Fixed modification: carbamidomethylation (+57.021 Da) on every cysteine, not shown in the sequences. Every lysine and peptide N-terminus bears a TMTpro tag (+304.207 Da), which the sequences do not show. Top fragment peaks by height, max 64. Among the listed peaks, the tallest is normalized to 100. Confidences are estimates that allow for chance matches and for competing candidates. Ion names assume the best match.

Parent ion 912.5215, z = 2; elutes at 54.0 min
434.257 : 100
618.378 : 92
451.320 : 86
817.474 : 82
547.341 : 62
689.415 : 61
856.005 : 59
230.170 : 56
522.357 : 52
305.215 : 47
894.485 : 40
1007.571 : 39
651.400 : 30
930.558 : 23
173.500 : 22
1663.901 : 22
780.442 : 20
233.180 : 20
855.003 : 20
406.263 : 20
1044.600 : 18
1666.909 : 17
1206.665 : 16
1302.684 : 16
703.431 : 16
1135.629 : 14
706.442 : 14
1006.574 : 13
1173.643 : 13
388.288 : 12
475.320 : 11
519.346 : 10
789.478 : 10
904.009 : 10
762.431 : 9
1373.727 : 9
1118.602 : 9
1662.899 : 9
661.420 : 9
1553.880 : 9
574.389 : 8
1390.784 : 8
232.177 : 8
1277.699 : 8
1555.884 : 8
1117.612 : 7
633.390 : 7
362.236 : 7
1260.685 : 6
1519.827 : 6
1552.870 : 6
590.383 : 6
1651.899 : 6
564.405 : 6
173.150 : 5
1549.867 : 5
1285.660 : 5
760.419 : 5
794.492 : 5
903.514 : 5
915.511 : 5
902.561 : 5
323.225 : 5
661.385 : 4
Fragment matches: y1+ at 451.320; y2+ at 522.357; y3+ at 651.400; y4+ at 780.442; y5+ at 894.485; y6+ at 1007.571; y7+ at 1135.629; y8+ at 1206.665; y9+ at 1277.699; y10+ at 1390.784; b1+ at 434.257; b2+ at 547.341; b3+ at 618.378; b4+ at 689.415; b5+ at 817.474; b6+ at 930.558; b7+ at 1044.600; b8+ at 1173.643; b9+ at 1302.684; b10+ at 1373.727; y3-H2O+ at 633.390; y4-H2O+ at 762.431; y7-H2O+ at 1117.612; y7-NH3+ at 1118.602; y9-NH3+ at 1260.685; b9-NH3+ at 1285.660; a1+ at 406.263; a2+ at 519.346; a3+ at 590.383; a4+ at 661.420; a5+ at 789.478; a6+ at 902.561; precursor-H2O++ at 903.514; precursor-NH3++ at 904.009; intact tag at 305.215
Likeliest peptide: ELAAQLNEEAK [99%]
Modified residues: only the fixed ones | Precursor mass error: -0.1 ppm | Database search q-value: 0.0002 | Source protein: FACT complex subunit (Supt16h, D4A4J0) | Taxon: Rattus norvegicus | Observed mass: 1823.028 Da

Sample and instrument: Organism(s): Rattus norvegicus. Experimental condition: material: whole brain. Digested with trypsin. Note that the data were acquired on Orbitrap Fusion with HCD fragmentation.